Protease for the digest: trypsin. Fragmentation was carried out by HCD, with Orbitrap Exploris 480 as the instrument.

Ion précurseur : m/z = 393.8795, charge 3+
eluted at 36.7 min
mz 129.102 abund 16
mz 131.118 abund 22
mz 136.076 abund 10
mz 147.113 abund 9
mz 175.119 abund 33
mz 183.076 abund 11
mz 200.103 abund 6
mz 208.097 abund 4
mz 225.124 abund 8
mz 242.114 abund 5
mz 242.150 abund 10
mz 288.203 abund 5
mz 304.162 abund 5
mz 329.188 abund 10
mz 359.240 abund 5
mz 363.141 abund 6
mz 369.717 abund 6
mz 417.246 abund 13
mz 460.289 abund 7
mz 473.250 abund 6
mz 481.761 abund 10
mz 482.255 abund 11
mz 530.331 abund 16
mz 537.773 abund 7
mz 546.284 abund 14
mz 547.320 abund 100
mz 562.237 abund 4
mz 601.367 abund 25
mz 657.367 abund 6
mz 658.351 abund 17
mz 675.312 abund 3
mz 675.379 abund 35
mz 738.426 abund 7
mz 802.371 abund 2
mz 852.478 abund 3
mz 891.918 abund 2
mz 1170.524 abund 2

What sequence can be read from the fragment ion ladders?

With a charge of 3+, the precursor at m/z 393.8795 amounts to 1178.617 Da as a neutral molecule.

y series, C-terminal residue first, counted from water plus a proton (19.018):
y1 175.119: +156.101 = R
y2 304.162: +129.043 = E
y3 417.246: +113.084 = L/I
y4 530.331: +113.085 = L/I
y5 601.367: +71.036 = A
y6 738.426: +137.059 = H
From the end of the y ladder to the whole peptide (MH+): 441.20 = a gap of unknown composition

Reading, N- to C-terminus: [gap 441.20]HALLER (unresolved stretches are given as masses). Each L may be isoleucine.

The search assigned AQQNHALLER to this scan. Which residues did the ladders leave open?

AQQN weighs 441.197, for the gap of 441.20.
Total: 1178.616 Da calculated, 1178.617 Da from the precursor.

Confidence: 99%
Identified fragments: 175.119 = y1 | 304.162 = y2 | 417.246 = y3 | 530.331 = y4 | 601.367 = y5 | 738.426 = y6 | 369.717 = y6^2 | 200.103 = b2 | 481.761 = y8-H2O^2 | 482.255 = y8-NH3^2 | 546.284 = y9-NH3^2 | 183.076 = b2-NH3 | 562.237 = b5-NH3